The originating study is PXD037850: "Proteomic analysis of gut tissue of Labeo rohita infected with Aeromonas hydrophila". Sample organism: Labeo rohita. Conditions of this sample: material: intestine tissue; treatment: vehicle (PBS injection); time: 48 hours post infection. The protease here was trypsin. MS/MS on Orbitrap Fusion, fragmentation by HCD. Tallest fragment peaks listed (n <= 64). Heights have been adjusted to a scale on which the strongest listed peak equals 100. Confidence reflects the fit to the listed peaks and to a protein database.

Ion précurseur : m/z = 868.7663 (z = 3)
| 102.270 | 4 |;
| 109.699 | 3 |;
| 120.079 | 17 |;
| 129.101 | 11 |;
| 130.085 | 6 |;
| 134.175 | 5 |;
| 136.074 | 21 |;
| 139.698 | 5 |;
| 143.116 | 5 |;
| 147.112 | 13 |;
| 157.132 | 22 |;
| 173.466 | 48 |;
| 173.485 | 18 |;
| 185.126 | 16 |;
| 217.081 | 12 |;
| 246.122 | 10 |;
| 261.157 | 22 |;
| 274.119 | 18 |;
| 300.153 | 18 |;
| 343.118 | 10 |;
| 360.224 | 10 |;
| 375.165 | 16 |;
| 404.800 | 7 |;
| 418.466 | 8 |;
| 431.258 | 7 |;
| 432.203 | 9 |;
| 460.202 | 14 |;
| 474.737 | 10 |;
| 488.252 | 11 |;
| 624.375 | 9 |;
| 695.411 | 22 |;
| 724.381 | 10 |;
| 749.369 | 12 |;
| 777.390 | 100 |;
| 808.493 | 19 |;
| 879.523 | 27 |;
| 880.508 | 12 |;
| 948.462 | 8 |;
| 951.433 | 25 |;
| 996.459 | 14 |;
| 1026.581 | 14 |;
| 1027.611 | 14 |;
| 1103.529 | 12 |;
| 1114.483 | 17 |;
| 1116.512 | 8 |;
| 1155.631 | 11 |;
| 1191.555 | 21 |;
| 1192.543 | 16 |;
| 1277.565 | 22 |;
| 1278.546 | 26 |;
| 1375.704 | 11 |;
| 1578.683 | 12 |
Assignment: LADVDKDGYLDDEEFALANHLIK
Probability: 0.90
Mods: none
Monoisotopic mass: 2603.2755 Da
Precursor error: +0.6 ppm
Backbone bonds with an ion: 11 of 22
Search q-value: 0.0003
Precursor neutral mass: 2603.277 Da
Peak annotations:
ion	m/z
y1 +K	147.112
y5	624.375
y6 +A	695.411
y7 +L	808.493
y8 +A	879.523
y9 +F	1026.581
y10 +E	1155.631
y19++	1103.529
b2 +LA	185.126
b3 +D	300.153
b14	1578.683
b20++	1116.512
y1-H2O	129.101
y1-NH3	130.085
y13-NH3++	749.369
a2	157.132
immonium F	120.079
immonium Y	136.074